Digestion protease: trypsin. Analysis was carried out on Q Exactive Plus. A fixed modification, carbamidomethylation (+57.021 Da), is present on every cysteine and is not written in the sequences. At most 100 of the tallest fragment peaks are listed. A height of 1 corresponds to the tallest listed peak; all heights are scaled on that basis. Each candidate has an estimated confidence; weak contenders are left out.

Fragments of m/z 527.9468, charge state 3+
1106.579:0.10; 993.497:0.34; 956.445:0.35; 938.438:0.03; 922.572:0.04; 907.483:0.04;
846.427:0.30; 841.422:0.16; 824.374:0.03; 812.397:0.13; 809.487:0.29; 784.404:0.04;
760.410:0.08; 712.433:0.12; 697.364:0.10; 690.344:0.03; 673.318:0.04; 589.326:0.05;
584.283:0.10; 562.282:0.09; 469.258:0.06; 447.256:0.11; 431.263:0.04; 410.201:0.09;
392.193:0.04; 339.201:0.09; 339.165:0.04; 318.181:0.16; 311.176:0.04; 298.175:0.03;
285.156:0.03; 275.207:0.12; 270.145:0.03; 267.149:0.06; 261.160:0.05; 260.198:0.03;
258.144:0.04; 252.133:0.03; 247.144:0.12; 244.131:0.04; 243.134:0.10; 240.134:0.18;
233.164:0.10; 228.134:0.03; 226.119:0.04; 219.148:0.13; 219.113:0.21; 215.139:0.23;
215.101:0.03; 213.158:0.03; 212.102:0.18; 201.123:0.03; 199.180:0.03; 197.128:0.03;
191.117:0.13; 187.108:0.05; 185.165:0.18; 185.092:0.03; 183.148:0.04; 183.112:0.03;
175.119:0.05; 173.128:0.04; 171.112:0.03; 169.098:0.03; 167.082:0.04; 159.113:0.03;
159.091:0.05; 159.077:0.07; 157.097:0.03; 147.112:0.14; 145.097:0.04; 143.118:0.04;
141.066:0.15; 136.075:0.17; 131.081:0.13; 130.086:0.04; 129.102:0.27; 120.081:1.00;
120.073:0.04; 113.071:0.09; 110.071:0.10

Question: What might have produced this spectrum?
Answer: GTAFVIFGVQDGDKK
Reliability: 99%

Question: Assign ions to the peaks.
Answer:
m/z 120.081: imm. F
m/z 129.102: y1-H2O
m/z 130.086: y1-NH3
m/z 131.081: a2
m/z 141.066: b2-H2O
m/z 147.112: y1
m/z 159.077: b2
m/z 187.108: y3-NH3²⁺
m/z 212.102: b3-H2O
m/z 275.207: y2
m/z 285.156: internal GVQ
m/z 318.181: internal AFV
m/z 431.263: internal AFVI
m/z 447.256: y4
m/z 562.282: y5
m/z 589.326: b6
m/z 673.318: y6-NH3
m/z 690.344: y6
m/z 846.427: y8
m/z 993.497: y9
m/z 1106.579: y10

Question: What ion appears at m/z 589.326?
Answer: The peak at m/z 589.326 comes from b6, that is, the first 6 residues (GTAFVI), charge 1+.

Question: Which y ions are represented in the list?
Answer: y1, y2, y4, y5, y6, y8, y9 and y10.

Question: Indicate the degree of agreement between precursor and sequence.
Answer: The computed m/z is 527.9472; the error is therefore -0.8 ppm.